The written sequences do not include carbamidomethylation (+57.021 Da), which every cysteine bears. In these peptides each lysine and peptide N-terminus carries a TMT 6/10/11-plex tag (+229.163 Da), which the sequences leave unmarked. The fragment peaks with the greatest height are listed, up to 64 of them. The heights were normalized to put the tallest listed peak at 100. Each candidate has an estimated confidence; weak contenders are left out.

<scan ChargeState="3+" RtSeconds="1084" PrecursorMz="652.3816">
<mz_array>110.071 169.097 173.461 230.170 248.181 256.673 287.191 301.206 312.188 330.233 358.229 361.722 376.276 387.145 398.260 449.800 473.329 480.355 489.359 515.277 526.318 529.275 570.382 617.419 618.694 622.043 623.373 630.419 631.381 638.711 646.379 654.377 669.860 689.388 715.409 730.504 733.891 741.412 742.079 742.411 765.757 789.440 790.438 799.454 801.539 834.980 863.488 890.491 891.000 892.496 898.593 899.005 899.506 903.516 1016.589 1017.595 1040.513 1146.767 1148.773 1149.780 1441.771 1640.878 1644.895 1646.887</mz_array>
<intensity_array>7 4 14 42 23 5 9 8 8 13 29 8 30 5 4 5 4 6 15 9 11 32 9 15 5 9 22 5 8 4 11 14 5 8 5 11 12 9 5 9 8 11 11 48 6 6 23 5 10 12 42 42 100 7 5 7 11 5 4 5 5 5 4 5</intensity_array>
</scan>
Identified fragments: [(376.276, "y1"), (489.359, "y2"), (617.419, "y3"), (730.504, "y4"), (801.539, "y5"), (898.593, "y6"), (449.800, "y6++"), (715.409, "y10++"), (799.454, "y12++"), (834.980, "y13++"), (287.191, "b1"), (358.229, "b2"), (526.318, "b4"), (654.377, "b5"), (741.412, "b6"), (529.275, "b8++"), (669.860, "b11++"), (733.891, "b12++"), (790.438, "b13++"), (742.411, "y11-NH3++"), (1040.513, "b8-NH3"), (330.233, "a2"), (646.379, "parent-H2O+++"), (169.097, "AP internal"), (230.170, "whole tag")]
Peptide: GAPAQSCRPALQIK (99%)
Modifications: only the fixed ones
Molecular formula: C79[13C]8H149N23[15N]2O23S
Error: +2.1 ppm
Bond coverage: 11 of 13
Protein match: Stabilizer of axonemal microtubules 1 (SAXO1, Q8IYX7)
Position in protein: 316-329
Species: Homo sapiens
Order not fixed by the main ion series: P3-A4, C7-R8

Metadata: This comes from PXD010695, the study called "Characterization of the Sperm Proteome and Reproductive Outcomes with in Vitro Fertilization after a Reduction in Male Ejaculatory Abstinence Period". The sample was taken from Homo sapiens. Experimental condition: material: sperm from semen; clinical group: normal. Peptides were produced with trypsin as the protease. Mass spectrometer: Orbitrap Fusion. Fragmentation method: HCD.